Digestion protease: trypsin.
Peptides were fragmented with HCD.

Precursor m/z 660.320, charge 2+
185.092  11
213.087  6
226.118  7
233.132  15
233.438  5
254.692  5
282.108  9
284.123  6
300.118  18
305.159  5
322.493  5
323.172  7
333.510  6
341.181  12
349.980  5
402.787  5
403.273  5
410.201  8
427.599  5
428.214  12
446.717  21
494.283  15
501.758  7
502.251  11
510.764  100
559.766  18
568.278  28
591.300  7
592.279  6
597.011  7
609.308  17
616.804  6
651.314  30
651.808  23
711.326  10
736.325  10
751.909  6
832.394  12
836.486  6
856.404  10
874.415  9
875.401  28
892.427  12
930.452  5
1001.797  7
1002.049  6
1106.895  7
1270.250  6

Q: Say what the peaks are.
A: [(494.283, "y(3) +RYR"), (609.308, "y(4) +D"), (892.427, "y(7) +PAD"), (446.717, "y(7)++"), (510.764, "y(8)++ +K"), (568.278, "y(9)++ +D"), (616.804, "y(10)++ +P"), (185.092, "b(2) +SP"), (300.118, "b(3) +D"), (428.214, "b(4) +K"), (711.326, "b(7) +PAD"), (591.300, "y(4)-H2O"), (592.279, "y(4)-NH3"), (874.415, "y(7)-H2O"), (875.401, "y(7)-NH3"), (501.758, "y(8)-H2O++"), (502.251, "y(8)-NH3++"), (559.766, "y(9)-NH3++"), (282.108, "b(3)-H2O"), (410.201, "b(4)-H2O"), (651.314, "prec-H2O++"), (651.808, "prec-NH3++"), (213.087, "internal PD"), (284.123, "internal PAD"), (341.181, "internal PDK")]

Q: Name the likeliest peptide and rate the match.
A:
1) SPDKPADDRYR (0.99)

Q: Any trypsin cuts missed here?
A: 1 in total, after R9.

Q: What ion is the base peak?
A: The signal at m/z 510.764 is annotated y(8)++: the last 8 residues (KPADDRYR), charge 2+.

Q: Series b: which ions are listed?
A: b2, b3, b4 and b7.